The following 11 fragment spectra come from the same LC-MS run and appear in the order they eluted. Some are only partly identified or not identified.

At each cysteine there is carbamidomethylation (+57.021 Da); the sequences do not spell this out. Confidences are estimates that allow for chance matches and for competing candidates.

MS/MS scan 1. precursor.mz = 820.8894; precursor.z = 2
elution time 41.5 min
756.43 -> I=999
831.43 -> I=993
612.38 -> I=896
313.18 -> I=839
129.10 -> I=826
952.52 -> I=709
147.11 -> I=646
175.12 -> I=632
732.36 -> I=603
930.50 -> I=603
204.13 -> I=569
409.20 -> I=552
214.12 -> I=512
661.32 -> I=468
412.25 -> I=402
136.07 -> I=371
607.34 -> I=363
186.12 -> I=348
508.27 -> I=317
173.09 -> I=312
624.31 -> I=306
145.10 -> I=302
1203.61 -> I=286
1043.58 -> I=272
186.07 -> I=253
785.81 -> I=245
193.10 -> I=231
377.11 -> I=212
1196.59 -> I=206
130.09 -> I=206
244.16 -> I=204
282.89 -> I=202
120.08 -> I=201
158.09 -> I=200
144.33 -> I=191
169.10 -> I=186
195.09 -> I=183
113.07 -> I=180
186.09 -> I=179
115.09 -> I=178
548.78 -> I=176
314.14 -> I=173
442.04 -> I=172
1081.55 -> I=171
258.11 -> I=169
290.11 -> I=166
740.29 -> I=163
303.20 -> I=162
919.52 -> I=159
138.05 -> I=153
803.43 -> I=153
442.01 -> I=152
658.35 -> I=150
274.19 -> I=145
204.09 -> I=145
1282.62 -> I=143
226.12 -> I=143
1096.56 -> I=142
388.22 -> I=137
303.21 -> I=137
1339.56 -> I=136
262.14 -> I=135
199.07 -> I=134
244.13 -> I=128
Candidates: {"GYSECIVVAGGEDRK at M+1": 0.99}
Observed mass: 1639.764 Da (M+1 peak)
Annotation: 129.10 y1-H2O, 130.09 y1-NH3, 136.07 imm Y, 147.11 y1, 186.09 int. AGG, 193.10 a2, 290.11 b3-H2O, 303.21 y2, 377.11 int. SEC, 661.32 y6, 732.36 y7, 831.43 y8, 930.50 y9, 1043.58 y10, 1203.61 y11

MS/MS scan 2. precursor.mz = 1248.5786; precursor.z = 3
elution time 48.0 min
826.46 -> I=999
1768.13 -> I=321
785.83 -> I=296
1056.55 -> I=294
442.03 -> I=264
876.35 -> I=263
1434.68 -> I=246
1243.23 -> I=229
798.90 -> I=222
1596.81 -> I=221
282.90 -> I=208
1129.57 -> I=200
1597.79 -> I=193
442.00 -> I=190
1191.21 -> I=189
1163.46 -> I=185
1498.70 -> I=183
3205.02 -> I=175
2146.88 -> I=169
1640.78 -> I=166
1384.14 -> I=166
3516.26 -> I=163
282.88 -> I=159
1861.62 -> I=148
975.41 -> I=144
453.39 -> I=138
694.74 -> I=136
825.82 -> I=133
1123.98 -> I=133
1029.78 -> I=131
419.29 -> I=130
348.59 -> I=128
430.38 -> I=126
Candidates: {"TAESETQEVSGSESHTPSAETPEQSVTEPPKEEVK at M+2": 0.60, "something unlisted": 0.40}
Observed mass: 3742.714 Da (M+2 peak)
Annotation: 798.90 y14++, 826.46 y7, 876.35 b8, 975.41 b9, 1056.55 y9, 1384.14 y26++, 1596.81 y14

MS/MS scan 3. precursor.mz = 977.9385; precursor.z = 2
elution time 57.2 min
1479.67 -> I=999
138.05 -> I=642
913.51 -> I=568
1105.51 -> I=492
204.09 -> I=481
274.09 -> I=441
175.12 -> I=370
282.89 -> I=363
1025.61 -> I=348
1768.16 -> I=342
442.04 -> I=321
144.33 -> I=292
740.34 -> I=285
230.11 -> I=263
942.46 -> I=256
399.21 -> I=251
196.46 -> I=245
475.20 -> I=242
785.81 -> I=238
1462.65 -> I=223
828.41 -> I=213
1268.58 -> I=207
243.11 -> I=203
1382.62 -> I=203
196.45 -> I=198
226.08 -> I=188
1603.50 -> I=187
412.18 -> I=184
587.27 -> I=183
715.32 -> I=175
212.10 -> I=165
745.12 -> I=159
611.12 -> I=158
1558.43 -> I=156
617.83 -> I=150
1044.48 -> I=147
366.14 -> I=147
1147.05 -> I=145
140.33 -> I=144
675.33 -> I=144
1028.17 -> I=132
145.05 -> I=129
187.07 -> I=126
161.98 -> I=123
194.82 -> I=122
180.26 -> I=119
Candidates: {"MTQNPNYYNLQGMSHR at M+1": 0.99}
Observed mass: 1953.862 Da (M+1 peak)
Annotation: 175.12 y1, 399.21 y3, 475.20 b4, 587.27 y5, 715.32 y6, 740.34 y12++, 828.41 y7, 942.46 y8, 1105.51 y9, 1268.58 y10, 1382.62 y11, 1462.65 y12-NH3, 1479.67 y12

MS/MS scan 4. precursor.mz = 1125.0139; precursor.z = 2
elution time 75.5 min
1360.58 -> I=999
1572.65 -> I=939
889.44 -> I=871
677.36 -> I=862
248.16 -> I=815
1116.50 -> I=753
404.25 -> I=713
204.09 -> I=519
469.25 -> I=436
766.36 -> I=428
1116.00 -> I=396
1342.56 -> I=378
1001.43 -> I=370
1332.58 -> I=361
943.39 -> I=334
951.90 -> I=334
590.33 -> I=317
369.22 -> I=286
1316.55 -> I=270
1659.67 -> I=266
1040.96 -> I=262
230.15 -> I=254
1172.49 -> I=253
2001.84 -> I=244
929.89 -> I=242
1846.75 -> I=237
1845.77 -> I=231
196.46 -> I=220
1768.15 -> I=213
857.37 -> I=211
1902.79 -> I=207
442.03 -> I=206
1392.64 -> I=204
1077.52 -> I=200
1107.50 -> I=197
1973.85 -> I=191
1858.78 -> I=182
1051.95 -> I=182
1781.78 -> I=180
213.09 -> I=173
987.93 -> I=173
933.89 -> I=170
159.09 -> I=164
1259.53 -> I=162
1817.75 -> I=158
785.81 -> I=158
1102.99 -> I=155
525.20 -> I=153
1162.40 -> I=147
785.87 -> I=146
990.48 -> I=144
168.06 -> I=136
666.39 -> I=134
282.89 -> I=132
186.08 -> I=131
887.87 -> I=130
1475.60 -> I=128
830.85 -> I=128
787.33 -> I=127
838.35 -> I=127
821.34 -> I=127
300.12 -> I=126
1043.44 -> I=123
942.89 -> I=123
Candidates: {"PASGRPMCPSMSTPDSWGVTK": 0.99}
Observed mass: 2248.013 Da
Annotation: 159.09 imm W, 213.09 int. PD, 230.15 y2-H2O, 248.16 y2, 300.12 int. PDS, 404.25 y4, 469.25 b5, 590.33 y5, 677.36 y6, 821.34 b16-H2O++, 857.37 b8, 889.44 y8, 942.89 b18-H2O++, 943.39 b18-NH3++, 951.90 b18++, 990.48 y9, 1001.43 b19++, 1040.96 y19++, 1043.44 b20-NH3++, 1051.95 b20++, 1077.52 y10, 1116.00 prec-H2O++, 1116.50 prec-NH3++, 1172.49 b11, 1259.53 b12, 1332.58 a13, 1342.56 b13-H2O, 1360.58 b13, 1392.64 y13, 1572.65 b15, 1659.67 b16, 1845.77 b17, 1902.79 b18, 1973.85 a19, 2001.84 b19

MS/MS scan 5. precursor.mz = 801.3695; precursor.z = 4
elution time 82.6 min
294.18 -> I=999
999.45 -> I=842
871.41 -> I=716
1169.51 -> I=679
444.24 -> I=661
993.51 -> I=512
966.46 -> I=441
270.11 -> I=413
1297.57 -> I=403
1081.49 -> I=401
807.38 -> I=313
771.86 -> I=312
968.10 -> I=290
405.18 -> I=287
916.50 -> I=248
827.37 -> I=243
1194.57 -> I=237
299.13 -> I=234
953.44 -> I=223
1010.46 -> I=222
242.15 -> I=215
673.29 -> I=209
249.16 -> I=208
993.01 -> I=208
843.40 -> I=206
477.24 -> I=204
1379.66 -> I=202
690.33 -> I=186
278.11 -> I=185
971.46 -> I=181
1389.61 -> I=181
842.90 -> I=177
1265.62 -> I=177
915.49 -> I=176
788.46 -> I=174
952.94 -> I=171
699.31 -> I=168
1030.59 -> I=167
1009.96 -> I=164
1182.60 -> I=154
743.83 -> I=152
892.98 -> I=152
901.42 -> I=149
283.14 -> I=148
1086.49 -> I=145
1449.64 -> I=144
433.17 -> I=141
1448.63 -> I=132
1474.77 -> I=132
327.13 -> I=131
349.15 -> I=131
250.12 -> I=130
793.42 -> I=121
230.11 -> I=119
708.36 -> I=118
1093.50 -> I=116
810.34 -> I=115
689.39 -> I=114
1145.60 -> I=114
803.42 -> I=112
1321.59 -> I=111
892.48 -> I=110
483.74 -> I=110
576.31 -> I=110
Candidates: {"ATQSYRYEPSNYGAAYNAIDGNRETDFK at M+1": 0.99}
Observed mass: 3201.449 Da (M+1 peak)
Annotation: 230.11 int. TQ, 250.12 int. NY-CO, 278.11 int. NY, 283.14 b3-H2O, 294.18 y2, 299.13 int. PSN, 349.15 int. AYN, 483.74 y8++, 690.33 y12++, 771.86 y13++, 807.38 y14++, 842.90 y15++, 843.40 y15++ 13C, 871.41 y16++, 952.94 y17++, 953.44 y17++ 13C, 966.46 y8, 971.46 a8, 999.45 b8, 1009.96 y18++, 1010.46 y26+++, 1081.49 y9, 1093.50 y20-NH3++, 1194.57 y10, 1265.62 y11, 1297.57 b11, 1379.66 y12

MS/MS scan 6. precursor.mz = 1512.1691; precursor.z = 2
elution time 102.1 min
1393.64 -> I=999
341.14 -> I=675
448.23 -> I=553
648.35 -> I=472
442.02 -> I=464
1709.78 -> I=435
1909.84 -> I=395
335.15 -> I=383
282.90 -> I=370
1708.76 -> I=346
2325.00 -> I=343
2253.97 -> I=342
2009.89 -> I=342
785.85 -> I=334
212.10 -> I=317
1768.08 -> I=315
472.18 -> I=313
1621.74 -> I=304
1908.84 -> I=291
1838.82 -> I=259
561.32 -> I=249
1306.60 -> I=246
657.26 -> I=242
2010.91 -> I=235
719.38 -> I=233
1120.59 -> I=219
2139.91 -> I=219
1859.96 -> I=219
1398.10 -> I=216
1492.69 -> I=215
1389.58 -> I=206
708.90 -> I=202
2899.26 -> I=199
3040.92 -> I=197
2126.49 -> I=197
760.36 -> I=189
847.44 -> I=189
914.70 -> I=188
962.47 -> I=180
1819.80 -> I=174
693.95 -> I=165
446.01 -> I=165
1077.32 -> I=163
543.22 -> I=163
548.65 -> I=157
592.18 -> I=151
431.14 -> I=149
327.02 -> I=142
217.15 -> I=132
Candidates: {"NLPNEMAN[Deamidated]ETAESEVSSQEDQASIICR": 0.75, "NLPNEMANETAESEVSSQEDQASIICR at M+1": 0.15, "something unlisted": 0.10}
The 1 Da shift has two readings: isotope or deamidation.
Observed mass: 3022.324 Da
Annotation, taking the likeliest candidate: 212.10 int. PN, 335.15 y2, 341.14 int. PNE, 448.23 y3, 472.18 int. PNEM, 543.22 int. PNEMA, 561.32 y4, 648.35 y5, 719.38 y6, 847.44 y7, 962.47 y8, 1306.60 y11, 1389.58 y25-H2O++, 1393.64 y12, 1492.69 y13, 1621.74 y14, 1708.76 y15, 1709.78 y15 13C, 1819.80 y16-H2O, 1908.84 y17, 1909.84 y17 13C, 2009.89 y18, 2253.97 y20, 2325.00 y21

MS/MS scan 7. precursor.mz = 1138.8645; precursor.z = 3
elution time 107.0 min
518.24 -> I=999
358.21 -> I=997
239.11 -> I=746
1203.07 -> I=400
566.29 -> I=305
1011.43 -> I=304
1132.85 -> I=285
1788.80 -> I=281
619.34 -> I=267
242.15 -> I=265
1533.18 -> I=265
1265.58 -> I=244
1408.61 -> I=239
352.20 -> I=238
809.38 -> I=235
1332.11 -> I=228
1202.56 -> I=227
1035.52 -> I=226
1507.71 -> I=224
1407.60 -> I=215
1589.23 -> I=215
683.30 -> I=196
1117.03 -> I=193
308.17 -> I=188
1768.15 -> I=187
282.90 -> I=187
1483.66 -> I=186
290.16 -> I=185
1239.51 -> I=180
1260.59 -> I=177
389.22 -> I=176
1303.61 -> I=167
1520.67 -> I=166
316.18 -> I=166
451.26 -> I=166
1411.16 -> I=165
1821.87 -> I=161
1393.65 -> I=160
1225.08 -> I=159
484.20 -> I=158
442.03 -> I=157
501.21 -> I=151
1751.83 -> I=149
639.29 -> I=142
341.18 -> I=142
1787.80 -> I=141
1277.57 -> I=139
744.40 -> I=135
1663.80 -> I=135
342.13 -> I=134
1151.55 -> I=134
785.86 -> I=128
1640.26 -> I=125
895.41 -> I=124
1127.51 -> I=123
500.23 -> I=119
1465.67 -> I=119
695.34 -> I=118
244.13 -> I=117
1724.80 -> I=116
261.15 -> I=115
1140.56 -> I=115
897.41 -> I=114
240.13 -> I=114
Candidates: {"HTIVDENSN[Deamidated]GNGPAWASGVNKDDYQLICPNK": 0.95}
Observed mass: 3413.572 Da
Annotation: 239.11 b2, 242.15 int. QL, 244.13 y2-NH3, 261.15 y2, 341.18 y3-NH3, 352.20 b3, 358.21 y3, 451.26 b4, 501.21 y4-NH3, 518.24 y4, 566.29 b5, 695.34 b6, 744.40 y6, 809.38 b7, 1011.43 b9, 1035.52 y8, 1117.03 y20++, 1132.85 prec-H2O+++, 1202.56 y22++, 1203.07 y22++ 13C, 1239.51 b12, 1265.58 y10, 1407.60 b14, 1408.61 b14 13C, 1507.71 y12, 1520.67 b28-NH3++, 1663.80 y14, 1821.87 y16

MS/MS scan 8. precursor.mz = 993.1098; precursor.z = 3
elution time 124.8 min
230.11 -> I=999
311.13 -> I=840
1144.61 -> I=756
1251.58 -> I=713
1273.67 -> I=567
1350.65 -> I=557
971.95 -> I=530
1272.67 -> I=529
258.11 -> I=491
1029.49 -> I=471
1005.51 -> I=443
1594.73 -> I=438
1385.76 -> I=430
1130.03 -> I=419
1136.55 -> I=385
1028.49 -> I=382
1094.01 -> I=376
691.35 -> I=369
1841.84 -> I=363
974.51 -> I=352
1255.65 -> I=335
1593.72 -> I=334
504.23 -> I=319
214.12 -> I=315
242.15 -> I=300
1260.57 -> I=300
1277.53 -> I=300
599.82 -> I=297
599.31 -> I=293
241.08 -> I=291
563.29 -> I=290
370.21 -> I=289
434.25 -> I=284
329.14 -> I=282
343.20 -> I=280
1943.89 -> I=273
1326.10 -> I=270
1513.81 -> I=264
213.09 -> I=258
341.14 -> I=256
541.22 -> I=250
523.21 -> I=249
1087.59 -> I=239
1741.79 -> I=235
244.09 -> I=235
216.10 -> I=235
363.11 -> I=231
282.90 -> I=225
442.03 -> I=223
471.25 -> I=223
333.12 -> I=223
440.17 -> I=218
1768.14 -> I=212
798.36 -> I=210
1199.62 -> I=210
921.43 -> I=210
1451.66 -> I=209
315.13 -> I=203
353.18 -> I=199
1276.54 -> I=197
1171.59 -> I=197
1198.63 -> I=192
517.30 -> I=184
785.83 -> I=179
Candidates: {"EAQETCAMLTTFNEVDMSNIQEMRK at M+1": 0.98}
Observed mass: 2976.308 Da (M+1 peak)
Annotation: 311.13 b3-H2O, 329.14 b3, 333.12 int. TCA, 363.11 int. CAM, 434.25 y3, 440.17 b4-H2O, 541.22 b5-H2O, 563.29 y4, 691.35 y5, 921.43 y15++, 971.95 y16++, 1005.51 y8, 1028.49 y17++, 1094.01 y18++, 1136.55 y9, 1251.58 y10, 1350.65 y11, 1593.72 y13, 1594.73 y13 13C, 1841.84 y15

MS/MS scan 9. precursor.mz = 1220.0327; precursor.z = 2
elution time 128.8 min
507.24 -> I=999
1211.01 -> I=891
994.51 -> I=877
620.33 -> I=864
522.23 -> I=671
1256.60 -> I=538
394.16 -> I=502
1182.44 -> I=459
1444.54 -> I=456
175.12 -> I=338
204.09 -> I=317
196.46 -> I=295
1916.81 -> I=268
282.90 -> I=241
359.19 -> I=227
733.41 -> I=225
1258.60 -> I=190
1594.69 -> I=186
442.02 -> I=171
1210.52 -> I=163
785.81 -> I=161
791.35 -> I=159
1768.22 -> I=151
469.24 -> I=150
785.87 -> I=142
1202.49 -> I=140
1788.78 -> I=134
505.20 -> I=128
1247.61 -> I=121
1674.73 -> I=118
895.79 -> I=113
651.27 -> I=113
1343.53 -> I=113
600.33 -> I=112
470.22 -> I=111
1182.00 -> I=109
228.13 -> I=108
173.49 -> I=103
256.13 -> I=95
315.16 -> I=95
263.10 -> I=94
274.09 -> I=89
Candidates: {"RYSDENGNMDFDNYIGCLVR at M+1": 0.90}
Observed mass: 2438.051 Da (M+1 peak)
Annotation: 175.12 y1, 263.10 int. DF, 505.20 b4-NH3, 522.23 b4, 651.27 b5, 994.51 y8, 1182.44 b10, 1210.52 prec-H2O++, 1211.01 prec-NH3++, 1256.60 y10, 1444.54 b12, 1916.81 y16

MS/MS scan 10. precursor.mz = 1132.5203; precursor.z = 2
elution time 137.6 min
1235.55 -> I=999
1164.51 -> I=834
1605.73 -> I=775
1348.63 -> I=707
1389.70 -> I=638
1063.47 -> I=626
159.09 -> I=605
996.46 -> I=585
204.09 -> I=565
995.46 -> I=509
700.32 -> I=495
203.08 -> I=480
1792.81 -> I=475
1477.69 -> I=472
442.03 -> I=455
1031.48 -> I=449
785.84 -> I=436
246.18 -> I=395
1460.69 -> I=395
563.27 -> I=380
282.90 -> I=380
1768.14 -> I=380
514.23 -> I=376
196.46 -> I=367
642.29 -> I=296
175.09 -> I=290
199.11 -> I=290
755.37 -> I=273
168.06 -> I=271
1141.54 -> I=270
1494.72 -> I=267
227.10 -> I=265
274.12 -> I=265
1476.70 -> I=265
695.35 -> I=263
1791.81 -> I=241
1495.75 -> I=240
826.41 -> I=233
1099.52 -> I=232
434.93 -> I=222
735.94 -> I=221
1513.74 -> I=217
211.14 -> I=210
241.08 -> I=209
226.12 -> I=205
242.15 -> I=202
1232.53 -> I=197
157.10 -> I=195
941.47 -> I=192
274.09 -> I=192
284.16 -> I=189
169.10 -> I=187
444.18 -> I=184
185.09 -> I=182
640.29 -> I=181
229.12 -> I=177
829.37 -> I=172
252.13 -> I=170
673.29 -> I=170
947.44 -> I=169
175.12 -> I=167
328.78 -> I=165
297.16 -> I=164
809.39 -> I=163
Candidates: {"AMAPTWEQLATSFEHSDDVK at M+1": 0.99}
Observed mass: 2263.026 Da (M+1 peak)
Annotation: 159.09 imm W, 175.09 a2, 203.08 b2, 246.18 y2, 274.12 b3, 444.18 int. WEQ, 514.23 int. PTWE, 563.27 y5, 640.29 b6-H2O, 642.29 int. PTWEQ, 700.32 y6, 755.37 int. PTWEQL, 829.37 y7, 995.46 y17++, 1063.47 y9, 1099.52 b10, 1164.51 y10, 1235.55 y11, 1348.63 y12, 1476.70 y13, 1605.73 y14, 1791.81 y15, 1792.81 y15 13C

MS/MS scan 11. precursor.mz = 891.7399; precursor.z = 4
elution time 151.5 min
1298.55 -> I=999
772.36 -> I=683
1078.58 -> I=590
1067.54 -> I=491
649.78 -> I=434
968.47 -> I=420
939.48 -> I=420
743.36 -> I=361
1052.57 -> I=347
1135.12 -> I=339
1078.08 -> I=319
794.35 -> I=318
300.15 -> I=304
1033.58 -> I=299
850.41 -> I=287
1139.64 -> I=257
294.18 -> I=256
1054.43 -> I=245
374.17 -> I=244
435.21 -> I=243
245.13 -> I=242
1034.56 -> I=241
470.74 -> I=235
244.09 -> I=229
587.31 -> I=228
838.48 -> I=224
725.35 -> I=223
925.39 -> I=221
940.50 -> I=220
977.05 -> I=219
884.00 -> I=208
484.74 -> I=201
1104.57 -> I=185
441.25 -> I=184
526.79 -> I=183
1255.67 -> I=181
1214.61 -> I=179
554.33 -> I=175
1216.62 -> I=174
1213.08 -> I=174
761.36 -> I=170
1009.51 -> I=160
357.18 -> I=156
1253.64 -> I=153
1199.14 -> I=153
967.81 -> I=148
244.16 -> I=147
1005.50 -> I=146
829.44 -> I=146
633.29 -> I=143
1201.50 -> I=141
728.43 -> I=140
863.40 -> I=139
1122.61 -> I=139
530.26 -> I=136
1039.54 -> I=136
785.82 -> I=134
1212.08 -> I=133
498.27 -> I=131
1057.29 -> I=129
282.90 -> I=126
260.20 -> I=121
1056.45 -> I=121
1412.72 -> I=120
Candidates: {"ASGSVQGGVPVLLELSDSVFRQPVSLTGNLLFFK at M+2": 0.90}
Observed mass: 3562.930 Da (M+2 peak)
Annotation: 294.18 y2, 441.25 y3, 530.26 b6, 554.33 y4, 725.35 b9-H2O, 743.36 b9, 838.48 y7, 884.00 y15++, 939.48 b11, 977.05 y17++, 1034.56 y18++, 1052.57 b12, 1078.08 y19++, 1078.58 y19++ 13C, 1122.61 y10-NH3, 1139.64 y10, 1199.14 y21++, 1255.67 b25++

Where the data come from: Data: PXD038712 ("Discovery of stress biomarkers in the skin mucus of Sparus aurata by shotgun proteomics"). Species of origin: Sparus aurata. Recorded for this sample: material: skin mucus; treatment: hypoxia. The peptides come from proteins digested with trypsin. Data were collected on Q Exactive.